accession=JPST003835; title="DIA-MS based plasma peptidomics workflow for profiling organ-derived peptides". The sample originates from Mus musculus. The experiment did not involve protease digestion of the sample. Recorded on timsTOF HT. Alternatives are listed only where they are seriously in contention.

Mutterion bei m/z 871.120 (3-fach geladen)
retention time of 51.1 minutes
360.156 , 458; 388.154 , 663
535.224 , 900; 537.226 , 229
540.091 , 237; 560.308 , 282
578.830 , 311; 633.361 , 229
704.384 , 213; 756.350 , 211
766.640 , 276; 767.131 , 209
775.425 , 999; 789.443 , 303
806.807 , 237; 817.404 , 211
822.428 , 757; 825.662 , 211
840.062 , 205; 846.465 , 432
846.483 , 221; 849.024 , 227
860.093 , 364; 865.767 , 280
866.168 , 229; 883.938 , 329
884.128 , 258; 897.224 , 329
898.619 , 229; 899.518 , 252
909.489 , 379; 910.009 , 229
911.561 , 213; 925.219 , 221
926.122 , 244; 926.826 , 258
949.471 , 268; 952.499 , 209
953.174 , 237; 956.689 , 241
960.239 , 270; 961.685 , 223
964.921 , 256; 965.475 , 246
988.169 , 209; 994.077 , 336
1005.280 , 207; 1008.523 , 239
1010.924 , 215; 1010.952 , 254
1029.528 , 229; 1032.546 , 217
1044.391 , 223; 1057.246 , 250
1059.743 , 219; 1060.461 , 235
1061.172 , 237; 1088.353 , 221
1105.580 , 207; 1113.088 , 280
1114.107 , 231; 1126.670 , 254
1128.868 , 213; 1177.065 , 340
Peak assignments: {"y_5": 633.36, "y_6": 704.38, "y_7": 775.43, "y_8": 846.47, "y_18^2": 909.49, "b_3": 388.15, "b_4": 535.22, "a_3": 360.16}
Possible sequences:
* (+42.01)-MDVFMKGLSMAKEGVVAAAEKTKQ, very likely
Mods: acetylation on the N-terminus
Chemical formula: C113H191N29O35S3
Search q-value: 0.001
Source protein: Beta-synuclein (Sncb, Q91ZZ3)
Location: 1-24
Taxon: Mus musculus
Observed mass: 2610.338 Da